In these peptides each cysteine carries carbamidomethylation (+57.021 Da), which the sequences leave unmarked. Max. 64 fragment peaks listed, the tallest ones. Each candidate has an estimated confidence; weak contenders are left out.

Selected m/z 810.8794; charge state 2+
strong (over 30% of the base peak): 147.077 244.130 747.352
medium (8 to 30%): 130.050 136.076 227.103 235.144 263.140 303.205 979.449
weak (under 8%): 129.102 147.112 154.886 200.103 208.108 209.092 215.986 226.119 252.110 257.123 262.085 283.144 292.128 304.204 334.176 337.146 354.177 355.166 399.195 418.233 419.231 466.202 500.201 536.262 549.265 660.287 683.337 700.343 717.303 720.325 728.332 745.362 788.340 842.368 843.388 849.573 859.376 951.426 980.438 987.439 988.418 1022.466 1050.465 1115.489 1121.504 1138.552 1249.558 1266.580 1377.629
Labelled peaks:
m/z 147.077: y1
m/z 244.130: y2
m/z 263.140: b2
m/z 334.176: b3
m/z 728.332: b7
m/z 842.368: b8
m/z 979.449: b9
m/z 1050.465: b10
m/z 1121.504: b11
m/z 1249.558: b12
m/z 1377.629: b13
m/z 130.050: y1-NH3
m/z 226.119: y2-H2O
m/z 227.103: y2-NH3
m/z 354.177: y3-H2O
m/z 355.166: y3-NH3
m/z 235.144: a2
m/z 700.343: a7
m/z 200.103: int AQ
m/z 252.110: int HN
m/z 257.123: int QQ
m/z 292.128: int YAG
m/z 136.076: immonium Y
Top candidate: VYAGAEHNHAAQQPQ
Chance of being right: 98%
Monoisotopic mass: 1619.7441 Da; Mass error: +0.1 ppm; Organism: Proteus mirabilis; Measured neutral mass: 1619.744 Da; Termini: one end was not made by the enzyme

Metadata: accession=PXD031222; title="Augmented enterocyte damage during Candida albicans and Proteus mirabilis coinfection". The study's record names Candida albicans and Proteus mirabilis HI4320. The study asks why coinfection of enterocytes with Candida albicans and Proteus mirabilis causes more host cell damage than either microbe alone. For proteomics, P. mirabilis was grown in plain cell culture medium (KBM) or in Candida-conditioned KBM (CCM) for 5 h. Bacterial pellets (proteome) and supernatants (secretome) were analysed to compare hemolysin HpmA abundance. Pellets were bead-beaten in SDS lysis buffer; supernatants were concentrated on C4 SPE. Proteins were reduced, alkylated, acetone-precipitated and digested with trypsin/LysC. Nano-LC on a 50 cm C18 column, positive ESI, Q Exactive HF data-dependent Top15 HCD, label-free. Sample conditions: strain: HI4320; medium: KBM cell culture medium; treatment: none (unconditioned medium); time: 5 h. Digestion: trypsin. Acquisition was done on Q Exactive HF.